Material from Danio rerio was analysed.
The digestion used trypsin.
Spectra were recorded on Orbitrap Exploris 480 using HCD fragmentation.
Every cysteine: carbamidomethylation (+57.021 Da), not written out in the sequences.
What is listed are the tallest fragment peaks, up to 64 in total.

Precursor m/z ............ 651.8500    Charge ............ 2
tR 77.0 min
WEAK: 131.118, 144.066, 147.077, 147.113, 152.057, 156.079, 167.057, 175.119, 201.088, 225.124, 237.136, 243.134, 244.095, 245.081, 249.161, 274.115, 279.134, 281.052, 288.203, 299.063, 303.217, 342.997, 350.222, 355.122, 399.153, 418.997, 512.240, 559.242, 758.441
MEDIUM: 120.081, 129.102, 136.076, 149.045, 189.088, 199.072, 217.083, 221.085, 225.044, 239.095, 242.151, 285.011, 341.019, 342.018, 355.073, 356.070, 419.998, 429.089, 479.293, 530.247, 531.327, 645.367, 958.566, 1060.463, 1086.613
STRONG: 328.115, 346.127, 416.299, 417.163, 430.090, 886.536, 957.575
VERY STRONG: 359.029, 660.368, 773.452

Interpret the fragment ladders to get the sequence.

The uncharged mass of the precursor at m/z 651.8500 (2+) is 1301.685 Da.

We read the y series from the C-terminus, starting from water plus a proton (19.018):
y1 147.113: +128.095 = K
y2 303.217: +156.104 = R
y3 416.299: +113.082 = L/I
y4 531.327: +115.028 = D
y5 660.368: +129.041 = E
y6 773.452: +113.084 = L/I
y7 886.536: +113.084 = L/I
y8 957.575: +71.039 = A
y9 1086.613: +129.038 = E
The whole peptide (MH+) lies 216.08 above the last y ion, matching a gap that could be D + T, or E + S

b ladder, starting at 1.007 for a proton, read from the N-terminus:
b2 217.083: +216.076 = a gap that could be D + T, or E + S
b3 346.127: +129.044 = E
b4 417.163: +71.036 = A
b5 530.247: +113.084 = L/I

Putting the steps together: [gap 216.076]EALLEDLRK. This is not a full sequence. Mass does not tell L from I, so L stands for either.

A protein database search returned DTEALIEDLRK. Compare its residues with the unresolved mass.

216.076 = DT (calculated 216.075)
The peptide's calculated mass is 1301.683 Da.

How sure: 99%
Fragment ions:
mz,ion
129.102,y(1)-H2O
147.113,y(1)
189.088,a(2)
199.072,b(2)-H2O
201.088,internal EA
217.083,b(2)
225.124,internal IE-H2O
243.134,internal IE
303.217,y(2)
328.115,b(3)-H2O
346.127,b(3)
399.153,b(4)-H2O
416.299,y(3)
417.163,b(4)
479.293,y(8) 2+
512.240,b(5)-H2O
530.247,b(5)
531.327,y(4)
660.368,y(5)
773.452,y(6)
886.536,y(7)
957.575,y(8)
1086.613,y(9)